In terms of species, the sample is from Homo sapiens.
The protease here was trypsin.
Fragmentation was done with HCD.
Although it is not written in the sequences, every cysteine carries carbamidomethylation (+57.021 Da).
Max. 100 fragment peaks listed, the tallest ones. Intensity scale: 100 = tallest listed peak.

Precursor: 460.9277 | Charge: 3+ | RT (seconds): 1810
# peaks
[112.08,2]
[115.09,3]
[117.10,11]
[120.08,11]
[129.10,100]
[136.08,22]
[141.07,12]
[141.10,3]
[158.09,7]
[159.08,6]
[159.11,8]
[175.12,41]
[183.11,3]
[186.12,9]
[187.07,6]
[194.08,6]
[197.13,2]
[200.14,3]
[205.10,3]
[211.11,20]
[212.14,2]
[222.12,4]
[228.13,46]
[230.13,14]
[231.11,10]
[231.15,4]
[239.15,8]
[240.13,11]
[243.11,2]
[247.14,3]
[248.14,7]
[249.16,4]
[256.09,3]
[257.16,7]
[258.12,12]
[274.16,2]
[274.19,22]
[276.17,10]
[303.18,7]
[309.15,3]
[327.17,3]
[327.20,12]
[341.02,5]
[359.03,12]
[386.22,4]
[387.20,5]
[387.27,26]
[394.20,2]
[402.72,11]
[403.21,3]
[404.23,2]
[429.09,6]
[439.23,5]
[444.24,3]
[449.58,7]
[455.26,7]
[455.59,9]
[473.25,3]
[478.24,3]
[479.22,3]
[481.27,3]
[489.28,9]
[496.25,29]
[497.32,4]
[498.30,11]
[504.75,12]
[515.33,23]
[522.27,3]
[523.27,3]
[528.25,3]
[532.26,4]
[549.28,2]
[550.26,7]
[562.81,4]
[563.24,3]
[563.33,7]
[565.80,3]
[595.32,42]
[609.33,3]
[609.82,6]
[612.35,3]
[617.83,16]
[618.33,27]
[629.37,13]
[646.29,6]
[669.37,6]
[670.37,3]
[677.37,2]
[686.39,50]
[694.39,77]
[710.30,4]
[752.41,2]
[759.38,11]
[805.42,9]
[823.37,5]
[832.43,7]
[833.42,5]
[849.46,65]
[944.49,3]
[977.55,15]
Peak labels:
175.12,y1+ +R
274.19,y2+ +V
387.27,y3+ +L
515.33,y4+ +Q
629.37,y5+ +N
686.39,y6+ +G
849.46,y7+ +Y
977.55,y8+ +K
489.28,y8++
562.81,y9++ +F
257.16,b2+ +KQ
404.23,b3+ +F
752.41,b6+ +KYG
158.09,y1-NH3+
497.32,y4-H2O+
498.30,y4-NH3+
612.35,y5-NH3+
669.37,y6-NH3+
832.43,y7-NH3+
618.33,y10-NH3++
239.15,b2-H2O+
240.13,b2-NH3+
120.08,b2-H2O++
386.22,b3-H2O+
387.20,b3-NH3+
595.32,b10-NH3++
455.26,prec-NH3+++
243.11,int NQ
276.17,int FK
439.23,int FKY
136.08,imm(Y)
455.59,prec-NH3+++ iso1
Leading candidate: KQFKYGNQLVR
Confidence in the match: high, 99%
Modified residues: none
Calculated monoisotopic mass: 1379.7674 Da
Matched intensity: 44%
Protein: DNA replication licensing factor MCM7 (MCM7, P33993)
Protein's organism: Homo sapiens
Stretches of unproven order: K1-Q2